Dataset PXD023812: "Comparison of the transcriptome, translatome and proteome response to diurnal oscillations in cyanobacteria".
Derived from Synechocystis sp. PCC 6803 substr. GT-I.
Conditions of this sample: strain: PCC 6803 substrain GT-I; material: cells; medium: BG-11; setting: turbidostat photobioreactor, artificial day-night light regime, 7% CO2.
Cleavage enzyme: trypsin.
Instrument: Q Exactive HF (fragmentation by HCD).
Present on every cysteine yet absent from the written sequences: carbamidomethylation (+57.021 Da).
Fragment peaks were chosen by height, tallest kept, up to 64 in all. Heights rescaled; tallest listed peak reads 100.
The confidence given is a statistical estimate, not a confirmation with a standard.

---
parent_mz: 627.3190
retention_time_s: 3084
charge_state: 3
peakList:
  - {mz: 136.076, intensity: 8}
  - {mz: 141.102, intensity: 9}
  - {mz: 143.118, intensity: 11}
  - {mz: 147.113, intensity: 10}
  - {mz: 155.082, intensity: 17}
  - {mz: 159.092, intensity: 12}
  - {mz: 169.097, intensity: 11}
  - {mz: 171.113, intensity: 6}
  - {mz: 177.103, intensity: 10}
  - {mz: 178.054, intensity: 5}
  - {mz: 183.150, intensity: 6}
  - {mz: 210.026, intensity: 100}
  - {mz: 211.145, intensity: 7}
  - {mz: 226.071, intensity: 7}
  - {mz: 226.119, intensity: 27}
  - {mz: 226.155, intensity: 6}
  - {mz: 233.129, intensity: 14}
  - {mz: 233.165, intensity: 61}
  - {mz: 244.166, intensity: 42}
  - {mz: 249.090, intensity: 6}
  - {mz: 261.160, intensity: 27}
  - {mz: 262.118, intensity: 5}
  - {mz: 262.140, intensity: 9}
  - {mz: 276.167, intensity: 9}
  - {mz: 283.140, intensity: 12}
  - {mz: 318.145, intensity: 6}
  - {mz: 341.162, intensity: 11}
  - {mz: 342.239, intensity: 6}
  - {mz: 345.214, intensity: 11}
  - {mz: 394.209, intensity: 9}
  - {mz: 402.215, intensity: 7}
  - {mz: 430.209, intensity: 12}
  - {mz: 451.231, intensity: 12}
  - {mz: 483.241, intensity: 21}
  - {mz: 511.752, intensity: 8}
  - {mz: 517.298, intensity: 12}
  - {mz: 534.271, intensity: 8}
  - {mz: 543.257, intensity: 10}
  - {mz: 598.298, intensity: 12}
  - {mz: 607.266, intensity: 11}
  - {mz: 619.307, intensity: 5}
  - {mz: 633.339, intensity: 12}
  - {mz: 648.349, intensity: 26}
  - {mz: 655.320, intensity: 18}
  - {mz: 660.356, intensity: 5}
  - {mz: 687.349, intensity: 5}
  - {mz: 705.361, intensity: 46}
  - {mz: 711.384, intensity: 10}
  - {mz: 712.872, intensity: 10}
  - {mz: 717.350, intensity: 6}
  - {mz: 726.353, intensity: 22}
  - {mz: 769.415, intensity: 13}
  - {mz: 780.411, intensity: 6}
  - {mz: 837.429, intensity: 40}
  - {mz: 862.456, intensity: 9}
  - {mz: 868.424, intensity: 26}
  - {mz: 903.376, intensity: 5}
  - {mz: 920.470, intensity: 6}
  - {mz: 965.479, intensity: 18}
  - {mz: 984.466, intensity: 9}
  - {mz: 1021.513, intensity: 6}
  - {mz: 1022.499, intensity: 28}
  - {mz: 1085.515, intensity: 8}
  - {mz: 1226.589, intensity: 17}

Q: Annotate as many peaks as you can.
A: 136.08 = imm. Y | 141.10 = internal PA-CO | 147.11 = y_1 | 155.08 = internal GP | 169.10 = internal PA | 226.12 = internal PQ | 226.16 = y_2-H2O | 233.17 = a_2 | 244.17 = y_2 | 261.16 = b_2 | 262.12 = internal GFG | 283.14 = internal PQG | 318.15 = internal GPY | 345.21 = y_3 | 394.21 = internal PAPQ | 430.21 = internal PQGF | 451.23 = internal PAPQG | 483.24 = y_9++ | 511.75 = y_10++ | 517.30 = y_5 | 598.30 = internal PAPQGF | 687.35 = y_7-H2O | 705.36 = y_7 | 711.38 = b_7 | 717.35 = y_14-H2O++ | 726.35 = y_14++ | 868.42 = y_8 | 965.48 = y_9 | 1022.50 = y_10 | 1226.59 = y_12

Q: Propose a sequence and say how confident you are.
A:
1. IFPAPQGFGPYGMTATPK 99%

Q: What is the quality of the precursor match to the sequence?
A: Compared with the calculated m/z (627.3186), the error amounts to +0.7 ppm.

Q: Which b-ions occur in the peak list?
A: b2 and b7.

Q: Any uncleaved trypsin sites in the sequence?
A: Count: 0.

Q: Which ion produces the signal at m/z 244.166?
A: Peak at m/z 244.166, assigned y_2: the last 2 residues (PK), charge 1+.